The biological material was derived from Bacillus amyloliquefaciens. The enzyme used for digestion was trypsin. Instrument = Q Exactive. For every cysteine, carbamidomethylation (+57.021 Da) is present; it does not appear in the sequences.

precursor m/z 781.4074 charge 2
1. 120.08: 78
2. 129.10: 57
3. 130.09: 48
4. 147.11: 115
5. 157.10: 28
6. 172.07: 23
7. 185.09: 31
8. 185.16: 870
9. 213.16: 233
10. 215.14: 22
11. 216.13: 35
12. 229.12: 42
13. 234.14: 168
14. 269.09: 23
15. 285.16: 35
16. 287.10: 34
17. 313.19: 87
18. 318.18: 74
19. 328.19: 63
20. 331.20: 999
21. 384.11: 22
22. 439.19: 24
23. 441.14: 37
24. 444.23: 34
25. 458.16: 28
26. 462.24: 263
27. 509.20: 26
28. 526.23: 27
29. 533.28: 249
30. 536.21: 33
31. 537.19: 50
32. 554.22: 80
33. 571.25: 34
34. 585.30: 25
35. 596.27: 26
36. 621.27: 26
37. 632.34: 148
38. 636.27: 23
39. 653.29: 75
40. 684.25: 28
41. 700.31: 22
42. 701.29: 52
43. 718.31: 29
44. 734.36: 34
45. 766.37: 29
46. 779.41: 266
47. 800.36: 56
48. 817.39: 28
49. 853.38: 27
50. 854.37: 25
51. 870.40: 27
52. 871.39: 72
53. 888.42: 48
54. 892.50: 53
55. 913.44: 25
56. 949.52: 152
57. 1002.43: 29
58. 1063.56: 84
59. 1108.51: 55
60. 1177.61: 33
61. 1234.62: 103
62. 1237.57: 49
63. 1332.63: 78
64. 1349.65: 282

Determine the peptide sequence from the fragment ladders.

The precursor appears at m/z 781.4074 with charge 2+; its neutral mass is 1560.800 Da.

In the y series, reading runs from the C-terminus and begins at water plus a proton (19.018):
y1 147.11: +128.09 = K
y2 234.14: +87.03 = S
y3 331.20: +97.06 = P
y4 462.24: +131.04 = M
y5 533.28: +71.04 = A
y6 632.34: +99.06 = V
y7 779.41: +147.07 = F
y9 949.52: +170.11 = a gap, perhaps A + V, or G + L/I
y10 1063.56: +114.04 = N
y11 1177.61: +114.05 = N
y12 1234.62: +57.01 = G
y13 1349.65: +115.03 = D
From the final y ion to the whole peptide (MH+): 212.16 = a gap, perhaps L/I + V

From a start of one proton (1.007), the b ions read from the N-terminal end:
b2 213.16: +212.15 = a gap, perhaps L/I + V
b3 328.19: +115.03 = D

These singly charged ions give only part of the sequence: <212.15>DGNN<170.11>FVAMPSK.

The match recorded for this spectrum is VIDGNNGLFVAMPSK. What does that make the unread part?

Gap 212.15 -> VI (212.152)
Gap 170.11 -> GL (170.106)
Its calculated mass is 1560.797 Da, and the precursor gives 1560.800.

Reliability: confident, 99%
What each peak is:
m/z 120.08: F immonium
m/z 129.10: y1-H2O
m/z 130.09: y1-NH3
m/z 147.11: y1
m/z 157.10: internal PS-CO
m/z 172.07: internal GN
m/z 185.09: internal PS
m/z 185.16: a2
m/z 213.16: b2
m/z 216.13: y2-H2O
m/z 229.12: internal ID
m/z 234.14: y2
m/z 285.16: internal NGL
m/z 287.10: internal DGN
m/z 313.19: y3-H2O
m/z 318.18: internal GLF
m/z 328.19: b3
m/z 331.20: y3
m/z 444.23: y4-H2O
m/z 462.24: y4
m/z 533.28: y5
m/z 596.27: b6-NH3
m/z 632.34: y6
m/z 653.29: b7-NH3
m/z 766.37: b8-NH3
m/z 779.41: y7
m/z 913.44: b9-NH3
m/z 949.52: y9
m/z 1063.56: y10
m/z 1177.61: y11
m/z 1234.62: y12
m/z 1332.63: y13-NH3
m/z 1349.65: y13